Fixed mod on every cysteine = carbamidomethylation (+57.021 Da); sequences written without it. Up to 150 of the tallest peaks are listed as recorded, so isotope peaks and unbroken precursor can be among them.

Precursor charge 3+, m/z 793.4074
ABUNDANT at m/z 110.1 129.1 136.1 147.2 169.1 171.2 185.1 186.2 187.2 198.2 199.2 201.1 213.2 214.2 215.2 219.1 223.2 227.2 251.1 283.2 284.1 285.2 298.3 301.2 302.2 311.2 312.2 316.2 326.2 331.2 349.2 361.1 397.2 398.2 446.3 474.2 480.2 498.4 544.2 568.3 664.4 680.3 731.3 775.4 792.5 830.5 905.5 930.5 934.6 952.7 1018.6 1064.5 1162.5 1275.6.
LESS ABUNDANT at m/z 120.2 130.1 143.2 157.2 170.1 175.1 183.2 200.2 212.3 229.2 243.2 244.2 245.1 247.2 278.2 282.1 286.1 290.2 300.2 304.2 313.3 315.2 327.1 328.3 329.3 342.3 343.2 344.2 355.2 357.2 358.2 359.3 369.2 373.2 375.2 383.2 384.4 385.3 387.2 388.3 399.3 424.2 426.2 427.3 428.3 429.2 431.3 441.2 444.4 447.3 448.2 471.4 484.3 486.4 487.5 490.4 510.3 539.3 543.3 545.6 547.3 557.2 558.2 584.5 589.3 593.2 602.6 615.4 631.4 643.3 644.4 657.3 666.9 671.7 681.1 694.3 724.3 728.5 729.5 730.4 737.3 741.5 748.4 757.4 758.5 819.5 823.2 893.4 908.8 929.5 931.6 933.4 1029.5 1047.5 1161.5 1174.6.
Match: HITTDYKDETGVLLQALMAMK
Estimated confidence: 0.99
Modified residues: none | Chemical formula: C104H172N26O33S2 | Calculated monoisotopic mass: 2377.2022 Da | Precursor mass error: -0.7 ppm | Explained intensity: 22% | Bond coverage: 14 of 20 | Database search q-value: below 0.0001 | Measured neutral mass: 2377.200 Da | Residues whose order the peaks leave open: H1-I2, K7-E9, L14-Q15, A16-L17
Fragment annotation: a2 = 223.2; b2 = 251.1; y8 = 905.5; y1-H2O = 129.1; imm(H) = 110.1; y12 = 1275.6; y9 = 1018.6; y1 = 147.2; b6 = 731.3; y4 = 480.2; imm(Y) = 136.1; y19++ = 1064.5; b5 = 568.3; y6 = 664.4; y3 = 349.2; y3-H2O = 331.2; b4++ = 227.2; y2 = 278.2; b13++ = 737.3; b11++ = 631.4; y11 = 1174.6

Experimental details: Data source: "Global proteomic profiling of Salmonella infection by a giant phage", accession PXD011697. The biological material was derived from Salmonella phage SPN3US. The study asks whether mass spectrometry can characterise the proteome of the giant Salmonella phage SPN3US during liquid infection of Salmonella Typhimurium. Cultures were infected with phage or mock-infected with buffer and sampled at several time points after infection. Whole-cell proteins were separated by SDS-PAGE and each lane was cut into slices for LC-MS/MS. Sample conditions: material: cells; medium: M9CA medium with glucose. Proteolytic enzyme: trypsin. The mass spectrometer was Orbitrap Fusion Lumos. Fragment masses are of low resolution, good to about 0.5 m/z.